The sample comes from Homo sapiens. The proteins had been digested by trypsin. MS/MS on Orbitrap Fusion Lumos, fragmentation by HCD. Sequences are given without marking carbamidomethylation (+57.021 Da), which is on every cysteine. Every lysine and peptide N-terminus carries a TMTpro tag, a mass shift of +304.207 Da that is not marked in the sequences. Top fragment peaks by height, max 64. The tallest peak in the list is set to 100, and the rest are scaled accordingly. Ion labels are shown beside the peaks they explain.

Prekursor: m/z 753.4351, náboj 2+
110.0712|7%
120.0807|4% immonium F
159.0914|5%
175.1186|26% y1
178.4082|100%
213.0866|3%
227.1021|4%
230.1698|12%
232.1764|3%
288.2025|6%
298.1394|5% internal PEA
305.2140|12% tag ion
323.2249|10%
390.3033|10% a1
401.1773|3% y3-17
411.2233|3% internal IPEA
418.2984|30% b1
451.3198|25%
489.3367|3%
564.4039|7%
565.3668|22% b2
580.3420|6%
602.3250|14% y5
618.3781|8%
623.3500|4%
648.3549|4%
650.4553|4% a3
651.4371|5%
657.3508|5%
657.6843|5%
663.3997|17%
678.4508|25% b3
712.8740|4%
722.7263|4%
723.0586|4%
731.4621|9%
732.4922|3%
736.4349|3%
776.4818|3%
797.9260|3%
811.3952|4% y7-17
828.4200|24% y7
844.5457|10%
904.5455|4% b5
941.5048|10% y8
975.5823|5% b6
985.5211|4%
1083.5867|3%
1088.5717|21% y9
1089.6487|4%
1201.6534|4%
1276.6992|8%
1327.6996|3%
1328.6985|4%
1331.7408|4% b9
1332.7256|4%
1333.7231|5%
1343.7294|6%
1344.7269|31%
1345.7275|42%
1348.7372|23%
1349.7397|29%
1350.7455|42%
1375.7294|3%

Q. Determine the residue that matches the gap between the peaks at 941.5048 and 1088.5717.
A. For a gap of 147.0669, the match is phenylalanine (F), with residue mass 147.0684.

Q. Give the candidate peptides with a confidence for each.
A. LFIPEAIQDR, 99%